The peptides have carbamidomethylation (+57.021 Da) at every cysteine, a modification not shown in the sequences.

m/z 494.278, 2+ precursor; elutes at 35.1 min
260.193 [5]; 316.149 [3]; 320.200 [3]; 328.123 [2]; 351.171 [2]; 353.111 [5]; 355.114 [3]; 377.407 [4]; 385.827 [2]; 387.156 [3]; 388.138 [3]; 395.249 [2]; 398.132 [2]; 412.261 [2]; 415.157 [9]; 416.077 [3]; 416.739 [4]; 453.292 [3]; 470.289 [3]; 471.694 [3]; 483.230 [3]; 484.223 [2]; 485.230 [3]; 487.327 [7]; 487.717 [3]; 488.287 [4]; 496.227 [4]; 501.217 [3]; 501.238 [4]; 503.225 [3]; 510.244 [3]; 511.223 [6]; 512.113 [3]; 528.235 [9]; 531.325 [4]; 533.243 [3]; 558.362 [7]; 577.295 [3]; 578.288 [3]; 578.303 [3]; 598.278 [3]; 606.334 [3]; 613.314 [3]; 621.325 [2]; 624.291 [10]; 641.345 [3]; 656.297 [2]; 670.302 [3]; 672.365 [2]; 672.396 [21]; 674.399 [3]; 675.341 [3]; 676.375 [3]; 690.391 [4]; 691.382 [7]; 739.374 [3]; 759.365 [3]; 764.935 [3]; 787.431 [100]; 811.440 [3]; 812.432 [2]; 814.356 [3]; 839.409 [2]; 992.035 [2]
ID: SIDNANLLK, probability 50% / SIDNANILK, probability 50%
Peak identities for the first candidate:
| m/z | ion |
|---|---|
| 260.193 | y2 |
| 316.149 | b3 |
| 415.157 | int(DNAN) |
| 470.289 | y4-NH3 |
| 487.327 | y4 |
| 501.238 | b5 |
| 558.362 | y5 |
| 672.396 | y6 |
| 787.431 | y7 |

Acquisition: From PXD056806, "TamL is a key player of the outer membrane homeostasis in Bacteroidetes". Biological source: Flavobacterium johnsoniae. Enzymatic digestion was performed using trypsin. Instrument used: timsTOF Pro.